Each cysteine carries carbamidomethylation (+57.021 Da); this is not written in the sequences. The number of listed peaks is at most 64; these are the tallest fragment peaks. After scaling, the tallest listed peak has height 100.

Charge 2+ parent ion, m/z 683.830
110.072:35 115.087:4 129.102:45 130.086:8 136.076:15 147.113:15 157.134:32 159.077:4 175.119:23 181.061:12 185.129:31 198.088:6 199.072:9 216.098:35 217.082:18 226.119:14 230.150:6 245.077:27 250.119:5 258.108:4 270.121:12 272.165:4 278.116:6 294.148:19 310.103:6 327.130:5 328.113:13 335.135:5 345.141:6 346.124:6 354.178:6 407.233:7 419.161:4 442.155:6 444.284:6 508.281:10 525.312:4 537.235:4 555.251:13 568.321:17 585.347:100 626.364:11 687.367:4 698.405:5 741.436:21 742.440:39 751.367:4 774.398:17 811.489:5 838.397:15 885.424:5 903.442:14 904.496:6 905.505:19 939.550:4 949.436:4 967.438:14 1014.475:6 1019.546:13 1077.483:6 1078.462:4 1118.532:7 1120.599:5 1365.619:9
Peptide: LASQESNETLM[Oxidation]K
Chance of being right: 0.99
Competing matches: none in contention
PTMs: oxidation on M11
Formula: C55H95N15O23S
Matched intensity: 33%
Backbone bonds with an ion: 8 of 11
Order not shown by the fragments: L1-A2, S3-Q4, N7-E8
Peak labels: 129.102 [y1-H2O+], 157.134 [a2+], 185.129 [b2+], 294.148 [y2+], 774.398 [y7-CH4SO+], 838.397 [y7+], 147.113 [y1+], 967.438 [y8+], 903.442 [y8-CH4SO+], 508.281 [y4+], 130.086 [y1-NH3+], 1118.532 [y10-CH4SO+], 407.233 [y3+], 345.141 [int(SQE)], 230.150 [y2-CH4SO+], 444.284 [y4-CH4SO+], 1077.483 [y9-H2O+], 327.130 [int(SQE-H2O)], 751.367 [y6+], 949.436 [y8-H2O+], 1078.462 [y9-NH3+], 687.367 [y6-CH4SO+]

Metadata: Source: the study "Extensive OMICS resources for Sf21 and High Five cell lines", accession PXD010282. Species listed for the study: Spodoptera frugiperda and Trichoplusia ni. The protein sample was treated with trypsin for digestion. The software merged each recognised isotope cluster into one peak at charge 1.